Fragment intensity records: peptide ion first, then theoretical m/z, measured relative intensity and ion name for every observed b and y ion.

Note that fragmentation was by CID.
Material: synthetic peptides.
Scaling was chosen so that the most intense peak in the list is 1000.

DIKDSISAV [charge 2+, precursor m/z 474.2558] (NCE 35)
189.1234:147 y2,
229.1183:339 b2,
276.1554:274 y3,
280.1397:4 b5^2,
336.6818:15 b6^2,
357.2133:361 b3,
360.2003:34 y7^2,
380.1978:159 b7^2,
389.2395:78 y4,
415.7163:900 b8^2,
559.2722:45 b5,
591.2985:144 y6,
672.3563:484 b6,
719.3934:999 y7,
759.3883:376 b7,
830.4254:1000 b8,
832.4775:22 y8

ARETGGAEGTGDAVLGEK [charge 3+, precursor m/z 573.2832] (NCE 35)
167.0921:3 y3^2,
179.0977:4 b3^2,
228.1455:41 b2,
258.1323:64 b5^2,
273.1683:9 y5^2,
276.1554:71 y2,
308.6869:101 y6^2,
322.1616:150 b7^2,
333.1768:575 y3,
357.1881:59 b3,
366.2003:6 y7^2,
386.6828:454 b8^2,
415.1936:203 b9^2,
445.2349:156 y9^2,
446.2609:523 y4,
458.2358:106 b4,
465.7174:822 b10^2,
473.7456:411 y10^2,
494.2281:275 b11^2,
515.2573:146 b5,
538.2669:184 y11^2,
545.3293:404 y5,
551.7416:288 b12^2,
572.2787:84 b6,
587.2602:148 b13^2,
602.2962:31 y13^2,
616.3665:371 y6,
636.7944:248 b14^2,
643.3158:656 b7,
681.3308:14 y15^2,
693.3364:609 b15^2,
721.8472:91 b16^2,
731.3934:391 y7,
745.8521:51 y16^2,
772.3584:1000 b8,
786.3685:582 b17^2,
788.4149:773 y8,
829.3799:116 b9,
889.4625:126 y9,
930.4276:72 b10,
946.4840:192 y10,
987.4490:7 b11,
1075.5266:13 y11,
1102.4760:4 b12,
1272.5815:3 b14,
1442.6870:1 b16

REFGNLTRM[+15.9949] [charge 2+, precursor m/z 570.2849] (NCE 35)
166.0532:36 y1,
286.1510:139 b2,
302.6455:3 b5^2,
322.1544:30 y2,
354.1789:10 y6^2,
359.1876:20 b6^2,
409.7114:18 b7^2,
423.2020:52 y3,
433.2194:46 b3,
487.7620:1000 b8^2,
490.2408:28 b4,
492.2344:9 y8^2,
536.2861:48 y4,
604.2838:98 b5,
650.3290:9 y5,
707.3505:45 y6,
717.3679:278 b6,
818.4155:302 b7,
854.4189:182 y7,
974.5167:37 b8,
983.4615:168 y8

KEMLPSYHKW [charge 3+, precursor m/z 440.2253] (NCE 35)
167.0997:22 y2^2,
195.0963:8 b3^2,
205.0972:145 y1,
235.6292:126 y3^2,
251.6383:6 b4^2,
258.1448:60 b2,
300.1647:43 b5^2,
317.1608:161 y4^2,
333.1921:189 y2,
343.6807:35 b6^2,
389.1853:84 b3,
409.2032:581 y6^2,
425.2124:275 b7^2,
465.7452:122 y7^2,
470.2510:400 y3,
493.7419:78 b8^2,
502.2694:420 b4,
531.2655:362 y8^2,
557.7893:658 b9^2,
595.7868:1000 y9^2,
599.3221:11 b5,
633.3143:203 y4,
686.3542:134 b6,
720.3464:207 y5,
817.3992:334 y6,
849.4175:39 b7,
930.4832:24 y7,
986.4764:44 b8,
1061.5237:1 y8

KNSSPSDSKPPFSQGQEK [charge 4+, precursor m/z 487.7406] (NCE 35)
147.1128:3 y1,
209.1082:2 b4^2,
231.1214:3 y4^2,
243.1452:17 b2,
257.6346:10 b5^2,
276.1554:3 y2,
295.1506:17 y5^2,
301.1506:41 b6^2,
311.1542:2 b9^3,
330.1772:12 b3,
338.6667:54 y6^2,
343.5051:3 b10^3,
358.6641:26 b7^2,
375.8560:15 b11^3,
402.1801:13 b8^2,
404.2140:25 y3,
412.2009:7 y7^2,
417.2092:46 b4,
424.8788:12 b12^3,
449.8895:29 y12^3,
453.8895:45 b13^3,
461.2354:106 y4,
466.2276:35 b9^2,
478.9002:1000 y13^3,
496.5757:13 b14^3,
509.2536:42 y9^2,
511.2511:41 y14^3,
514.7540:20 b10^2,
515.5828:8 b15^3,
540.2618:6 y15^3,
558.2690:3 b16^3,
563.2804:19 b11^2,
569.2725:2 y16^3,
573.3011:25 y10^2,
589.2940:50 y5,
601.2832:48 b17^3,
601.2940:48 b6,
616.8171:101 y11^2,
636.8146:59 b12^2,
674.3306:169 y12^2,
676.3260:64 y6,
680.3306:21 b13^2,
716.3210:8 b7,
717.8466:24 y13^2,
744.3599:4 b14^2,
766.3730:6 y14^2,
772.8706:1 b15^2,
803.3530:5 b8,
823.3945:3 y7,
836.8999:1 b16^2,
853.4050:1 y16^2,
920.4472:1 y8,
931.4479:1 b9,
1017.5000:4 y9,
1232.6270:1 y11

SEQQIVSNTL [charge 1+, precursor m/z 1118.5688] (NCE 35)
345.1405:24 b3,
347.1925:1 y3,
434.2245:8 y4,
473.1991:77 b4,
533.2930:36 y5,
586.2831:389 b5,
646.3770:64 y6,
685.3515:786 b6,
772.3835:245 b7,
774.4356:47 y7,
886.4265:258 b8,
902.4942:69 y8,
987.4742:1000 b9,
1031.5367:2 y9

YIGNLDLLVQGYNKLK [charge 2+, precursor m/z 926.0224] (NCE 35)
260.1969:6 y2,
277.1547:21 b2,
334.1761:5 b3,
388.2918:23 y3,
448.2191:57 b4,
475.2769:6 y8^2,
502.3347:72 y4,
561.3031:84 b5,
588.3610:34 y10^2,
645.8745:12 y11^2,
665.3981:54 y5,
676.3301:167 b6,
702.4165:39 y12^2,
722.4196:488 y6,
759.4379:65 y13^2,
787.9487:1000 y14^2,
789.4141:227 b7,
796.4276:24 b14^2,
844.4907:180 y15^2,
850.4781:383 y7,
852.9696:57 b15^2,
902.4982:128 b8,
949.5466:633 y8,
1001.5666:109 b9,
1062.6306:466 y9,
1129.6252:94 b10,
1175.7147:525 y10,
1186.6466:23 b11,
1290.7416:449 y11,
1349.7100:25 b12,
1403.8257:112 y12,
1463.7529:39 b13,
1517.8687:18 y13,
1574.8900:146 y14,
1591.8479:39 b14,
1687.9741:22 y15,
1704.9319:77 b15